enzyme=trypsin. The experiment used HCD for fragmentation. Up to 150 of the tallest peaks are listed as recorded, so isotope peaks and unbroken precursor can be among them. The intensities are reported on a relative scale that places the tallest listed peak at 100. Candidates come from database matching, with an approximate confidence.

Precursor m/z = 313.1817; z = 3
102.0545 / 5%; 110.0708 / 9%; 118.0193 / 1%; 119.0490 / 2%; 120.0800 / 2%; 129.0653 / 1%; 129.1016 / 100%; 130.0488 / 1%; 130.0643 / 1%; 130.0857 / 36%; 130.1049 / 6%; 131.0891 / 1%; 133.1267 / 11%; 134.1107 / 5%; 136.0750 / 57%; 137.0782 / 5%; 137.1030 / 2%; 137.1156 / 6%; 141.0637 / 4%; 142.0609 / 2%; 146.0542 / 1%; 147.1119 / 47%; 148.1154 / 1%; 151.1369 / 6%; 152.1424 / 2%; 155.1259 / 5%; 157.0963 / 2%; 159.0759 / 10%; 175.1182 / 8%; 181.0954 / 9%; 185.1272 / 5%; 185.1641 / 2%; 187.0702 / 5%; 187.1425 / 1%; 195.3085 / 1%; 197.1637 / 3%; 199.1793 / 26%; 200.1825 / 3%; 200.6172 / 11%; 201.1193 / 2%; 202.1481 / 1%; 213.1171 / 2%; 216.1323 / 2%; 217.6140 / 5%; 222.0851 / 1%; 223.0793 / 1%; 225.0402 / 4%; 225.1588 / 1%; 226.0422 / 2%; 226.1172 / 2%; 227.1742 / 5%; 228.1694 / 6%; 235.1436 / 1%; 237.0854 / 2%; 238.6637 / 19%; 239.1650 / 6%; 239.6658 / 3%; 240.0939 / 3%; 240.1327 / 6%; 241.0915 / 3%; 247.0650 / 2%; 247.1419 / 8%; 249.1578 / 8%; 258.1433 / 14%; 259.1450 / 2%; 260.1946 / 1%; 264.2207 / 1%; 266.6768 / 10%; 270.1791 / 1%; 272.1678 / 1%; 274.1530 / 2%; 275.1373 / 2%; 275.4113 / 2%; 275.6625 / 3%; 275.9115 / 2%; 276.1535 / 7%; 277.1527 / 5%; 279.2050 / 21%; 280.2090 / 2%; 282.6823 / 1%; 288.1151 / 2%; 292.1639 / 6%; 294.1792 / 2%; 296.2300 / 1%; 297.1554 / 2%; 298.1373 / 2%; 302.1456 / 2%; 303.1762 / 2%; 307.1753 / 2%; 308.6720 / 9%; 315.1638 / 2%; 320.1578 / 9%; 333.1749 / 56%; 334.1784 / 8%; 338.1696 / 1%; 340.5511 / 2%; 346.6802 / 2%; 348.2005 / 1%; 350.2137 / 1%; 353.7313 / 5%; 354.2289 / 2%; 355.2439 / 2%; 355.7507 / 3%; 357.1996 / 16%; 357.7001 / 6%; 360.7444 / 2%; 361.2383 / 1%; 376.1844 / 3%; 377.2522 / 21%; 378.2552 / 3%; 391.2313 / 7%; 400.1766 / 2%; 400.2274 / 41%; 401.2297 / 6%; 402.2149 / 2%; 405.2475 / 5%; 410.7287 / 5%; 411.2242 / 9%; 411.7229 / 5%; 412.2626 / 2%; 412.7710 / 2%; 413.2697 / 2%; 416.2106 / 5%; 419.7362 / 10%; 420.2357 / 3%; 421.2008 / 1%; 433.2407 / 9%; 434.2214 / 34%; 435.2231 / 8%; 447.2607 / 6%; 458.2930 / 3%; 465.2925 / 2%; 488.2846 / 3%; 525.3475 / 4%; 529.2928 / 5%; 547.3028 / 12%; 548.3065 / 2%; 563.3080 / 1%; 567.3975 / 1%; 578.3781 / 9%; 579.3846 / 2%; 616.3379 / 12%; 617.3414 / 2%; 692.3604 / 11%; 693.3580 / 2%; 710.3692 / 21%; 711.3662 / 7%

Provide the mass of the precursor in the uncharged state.
It comes to 936.523 Da, via (m/z − 1.00728) × 3.

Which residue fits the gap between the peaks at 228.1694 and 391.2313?
The two peaks differ by 163.0619; this matches tyrosine (Y), residue mass 163.0633.

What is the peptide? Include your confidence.
VKYLTGEK
Est. probability: 99%
Other possibilities: -

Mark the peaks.
147.1119: y1
276.1535: y2
333.1749: y3
434.2214: y4
217.6140: y4++
547.3028: y5
274.1530: y5++
710.3692: y6
419.7362: y7++
228.1694: b2
391.2313: b3
129.1016: y1-H2O
130.0857: y1-NH3
258.1433: y2-H2O
315.1638: y3-H2O
416.2106: y4-H2O
529.2928: y5-H2O
692.3604: y6-H2O
346.6802: y6-H2O++
410.7287: y7-H2O++
411.2242: y7-NH3++
294.1792: b5-H2O++
307.1753: p-H2O+++
288.1151: internal TGE
405.2475: internal KYL
435.2231: internal YLTG
102.0545: imm E
136.0750: imm Y
131.0891: y1-NH3 isotope
137.0782: imm Y isotope
148.1154: y1 isotope
259.1450: y2-H2O isotope
334.1784: y3 isotope
411.7229: y7-NH3++ isotope
420.2357: y7++ isotope
548.3065: y5 isotope
693.3580: y6-H2O isotope
711.3662: y6 isotope